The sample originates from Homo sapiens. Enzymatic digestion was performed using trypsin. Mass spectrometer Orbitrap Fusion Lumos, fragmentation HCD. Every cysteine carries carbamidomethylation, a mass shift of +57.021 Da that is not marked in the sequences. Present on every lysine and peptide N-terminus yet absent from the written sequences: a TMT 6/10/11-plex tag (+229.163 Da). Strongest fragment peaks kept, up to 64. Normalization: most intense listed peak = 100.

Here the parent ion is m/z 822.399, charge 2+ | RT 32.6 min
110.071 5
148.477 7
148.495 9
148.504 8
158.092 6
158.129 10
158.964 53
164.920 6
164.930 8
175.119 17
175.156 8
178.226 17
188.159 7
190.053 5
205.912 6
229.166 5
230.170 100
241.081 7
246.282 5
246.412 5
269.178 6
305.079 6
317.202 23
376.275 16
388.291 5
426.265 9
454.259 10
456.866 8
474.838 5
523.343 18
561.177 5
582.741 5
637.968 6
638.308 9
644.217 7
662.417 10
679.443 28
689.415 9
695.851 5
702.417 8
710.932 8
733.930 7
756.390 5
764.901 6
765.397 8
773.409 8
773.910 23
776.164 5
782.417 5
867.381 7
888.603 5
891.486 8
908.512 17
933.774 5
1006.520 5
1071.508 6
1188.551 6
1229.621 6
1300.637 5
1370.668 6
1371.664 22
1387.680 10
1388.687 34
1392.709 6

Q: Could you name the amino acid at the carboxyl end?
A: Residue: lysine (K).

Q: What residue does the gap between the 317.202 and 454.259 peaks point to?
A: The spacing of 137.057 matches histidine (H), whose residue mass is 137.059.

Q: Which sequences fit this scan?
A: SHS(+79.97)DNDRFK (confidence 99%)

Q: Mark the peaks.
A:
  376.275 y1
  523.343 y2
  679.443 y3
  908.512 y5
  317.202 b1
  454.259 b2
  662.417 y3-NH3
  891.486 y5-NH3
  1006.520 y6-NH3
  1229.621 y8-H3PO4
  638.308 b4-H3PO4
  867.381 b6-H3PO4
  426.265 a2
  773.409 prec-H3PO4^2+
  110.071 H immonium
  230.170 whole tag

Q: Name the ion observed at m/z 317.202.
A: What appears at m/z 317.202 is b1, namely the first residue (S), charge 1+.

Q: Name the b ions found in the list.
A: b1 and b2.

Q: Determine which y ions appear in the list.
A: y1, y2, y3 and y5.

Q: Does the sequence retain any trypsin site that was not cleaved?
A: 1 missed: after R7.